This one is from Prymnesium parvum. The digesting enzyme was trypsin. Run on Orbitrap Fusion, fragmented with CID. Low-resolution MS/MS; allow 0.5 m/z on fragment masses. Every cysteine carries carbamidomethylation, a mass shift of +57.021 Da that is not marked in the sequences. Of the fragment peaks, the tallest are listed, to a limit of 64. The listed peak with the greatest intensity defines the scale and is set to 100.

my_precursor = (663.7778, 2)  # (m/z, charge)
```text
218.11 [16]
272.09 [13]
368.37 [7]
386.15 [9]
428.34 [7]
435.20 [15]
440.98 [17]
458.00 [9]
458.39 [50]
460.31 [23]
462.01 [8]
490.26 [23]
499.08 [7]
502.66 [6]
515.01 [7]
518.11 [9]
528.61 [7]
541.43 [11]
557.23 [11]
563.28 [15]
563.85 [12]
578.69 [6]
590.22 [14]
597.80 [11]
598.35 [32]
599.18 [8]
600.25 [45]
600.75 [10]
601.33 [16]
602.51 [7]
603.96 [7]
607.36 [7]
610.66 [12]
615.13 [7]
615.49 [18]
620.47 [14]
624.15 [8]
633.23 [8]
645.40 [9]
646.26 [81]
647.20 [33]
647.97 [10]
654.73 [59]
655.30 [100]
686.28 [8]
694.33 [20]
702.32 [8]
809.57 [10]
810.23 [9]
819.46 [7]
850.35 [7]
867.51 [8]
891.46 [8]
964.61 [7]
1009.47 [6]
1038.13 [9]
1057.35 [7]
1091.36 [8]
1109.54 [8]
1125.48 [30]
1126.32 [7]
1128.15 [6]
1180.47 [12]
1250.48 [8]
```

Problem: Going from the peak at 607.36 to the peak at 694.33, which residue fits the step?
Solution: The residue matching the gap of 86.97 is serine (S), residue mass 87.03.

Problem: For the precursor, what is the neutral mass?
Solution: The m/z less the proton mass (1.00728), all multiplied by 2, is 1325.541 Da.

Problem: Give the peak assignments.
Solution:
- y2+, 218.11
- y5+, 460.31
- y6+, 607.36
- y7+, 694.33
- y11+, 1125.48
- y11++, 563.28
- y12++, 620.47
- b5+, 518.11
- b6+, 633.23
- b11+, 1109.54
- b12+, 1180.47
- b3-NH3+, 272.09
- b6-H2O+, 615.13
- b7-H2O+, 702.32
- b8-NH3+, 850.35
- b11-H2O+, 1091.36
- a5+, 490.26
- b4-NH3+ or y4-NH3+, 386.15
- p-H2O++, 654.73
- y11+ 13C, 1126.32

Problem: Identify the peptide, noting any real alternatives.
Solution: SNSNDDSFGNAAK
Estimated confidence: near certain, 99%
Could also be: none

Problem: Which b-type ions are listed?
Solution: b5, b6, b11 and b12.